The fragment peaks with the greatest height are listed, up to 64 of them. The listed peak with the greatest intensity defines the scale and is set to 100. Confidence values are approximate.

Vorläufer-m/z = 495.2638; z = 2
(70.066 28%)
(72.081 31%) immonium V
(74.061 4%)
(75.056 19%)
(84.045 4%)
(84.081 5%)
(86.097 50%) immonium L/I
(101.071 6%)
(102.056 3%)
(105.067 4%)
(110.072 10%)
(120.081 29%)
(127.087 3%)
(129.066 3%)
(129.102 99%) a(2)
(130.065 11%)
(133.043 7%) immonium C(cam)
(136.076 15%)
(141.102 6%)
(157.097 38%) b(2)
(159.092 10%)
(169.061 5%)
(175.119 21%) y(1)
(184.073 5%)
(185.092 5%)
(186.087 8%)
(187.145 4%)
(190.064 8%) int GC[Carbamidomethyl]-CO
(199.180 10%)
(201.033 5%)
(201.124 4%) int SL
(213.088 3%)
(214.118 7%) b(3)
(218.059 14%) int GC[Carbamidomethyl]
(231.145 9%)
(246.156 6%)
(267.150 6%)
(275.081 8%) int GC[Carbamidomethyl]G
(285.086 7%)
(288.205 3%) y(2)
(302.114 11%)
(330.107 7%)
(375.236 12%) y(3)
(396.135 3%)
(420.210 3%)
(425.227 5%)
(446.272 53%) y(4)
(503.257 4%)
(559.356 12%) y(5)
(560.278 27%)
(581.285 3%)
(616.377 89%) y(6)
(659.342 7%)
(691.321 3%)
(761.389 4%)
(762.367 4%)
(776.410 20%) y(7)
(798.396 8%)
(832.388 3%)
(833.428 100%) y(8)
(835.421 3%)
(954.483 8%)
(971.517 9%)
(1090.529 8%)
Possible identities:
- GVGC[Carbamidomethyl]GIASLR | 99%
Precursor error: +0.7 ppm
Explained intensity: 62%
Bonds covered: 8 of 9
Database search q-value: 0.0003
Protein match: 2-oxoisovalerate dehydrogenase subunit alpha (bkdA1, Q9I1M2)
Species: Pseudomonas aeruginosa
Stretches of unproven order: G1-V2

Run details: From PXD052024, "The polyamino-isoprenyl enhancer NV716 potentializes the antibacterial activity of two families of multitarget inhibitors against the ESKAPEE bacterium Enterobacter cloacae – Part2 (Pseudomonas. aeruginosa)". The sample was prepared from Pseudomonas aeruginosa BWHPSA046. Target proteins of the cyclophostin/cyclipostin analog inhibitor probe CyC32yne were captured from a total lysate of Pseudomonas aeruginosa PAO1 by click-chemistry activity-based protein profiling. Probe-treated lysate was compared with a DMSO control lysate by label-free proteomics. The proteins were cleaved with trypsin. Instrument used: Q Exactive Plus. Processing: isotope clusters collapsed and converted to charge 1; other peaks left as measured.